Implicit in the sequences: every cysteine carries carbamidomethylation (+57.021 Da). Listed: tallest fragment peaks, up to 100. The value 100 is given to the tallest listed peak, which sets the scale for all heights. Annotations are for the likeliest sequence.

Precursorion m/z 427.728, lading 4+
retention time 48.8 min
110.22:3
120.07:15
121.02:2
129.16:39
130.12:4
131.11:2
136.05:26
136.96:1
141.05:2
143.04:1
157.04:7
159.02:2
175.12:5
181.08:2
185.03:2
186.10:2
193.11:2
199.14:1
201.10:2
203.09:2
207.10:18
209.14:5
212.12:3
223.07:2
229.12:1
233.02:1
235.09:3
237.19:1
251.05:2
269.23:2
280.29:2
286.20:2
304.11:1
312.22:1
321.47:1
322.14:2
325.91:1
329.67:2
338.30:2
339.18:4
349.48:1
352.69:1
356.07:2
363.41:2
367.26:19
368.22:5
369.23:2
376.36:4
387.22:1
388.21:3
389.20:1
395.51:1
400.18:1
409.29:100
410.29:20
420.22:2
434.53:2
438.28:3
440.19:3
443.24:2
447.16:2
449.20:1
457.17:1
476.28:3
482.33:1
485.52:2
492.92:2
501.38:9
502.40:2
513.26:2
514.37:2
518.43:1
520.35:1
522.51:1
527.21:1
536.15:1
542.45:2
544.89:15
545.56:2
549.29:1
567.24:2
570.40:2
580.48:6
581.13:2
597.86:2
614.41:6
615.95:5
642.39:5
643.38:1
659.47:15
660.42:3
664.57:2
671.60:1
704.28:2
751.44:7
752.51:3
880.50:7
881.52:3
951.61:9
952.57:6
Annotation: 175.12 y1 | 388.21 y3 | 501.38 y4 | 614.41 y5 | 751.44 y6 | 880.50 y7 | 951.61 y8 | 476.28 y8++ | 544.89 y9++ | 580.48 y10++ | 615.95 y11++ | 659.47 y12++ | 129.16 a2 | 136.05 Imm-Y | 502.40 y4 M+1 | 752.51 y6 M+1 | 881.52 y7 M+1 | 952.57 y8 M+1
Shortlist:
* GVAYSAAHAEHLLNVR: secure
Modified residues: none; Intensity explained: 34%; Residues whose order the peaks leave open: G1-Y4, N14-V15

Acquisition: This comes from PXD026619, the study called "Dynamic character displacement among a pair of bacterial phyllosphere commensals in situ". Species listed for the study: Rhizobium sp. Leaf68 and Sphingomonas sp. Leaf257. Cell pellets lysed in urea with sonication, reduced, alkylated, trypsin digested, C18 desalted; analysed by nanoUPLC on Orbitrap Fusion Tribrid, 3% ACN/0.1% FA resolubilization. Protein cleavage by trypsin. These are HCD spectra acquired on Orbitrap Fusion. Fragments were measured at unit resolution, so match them within 0.5 m/z.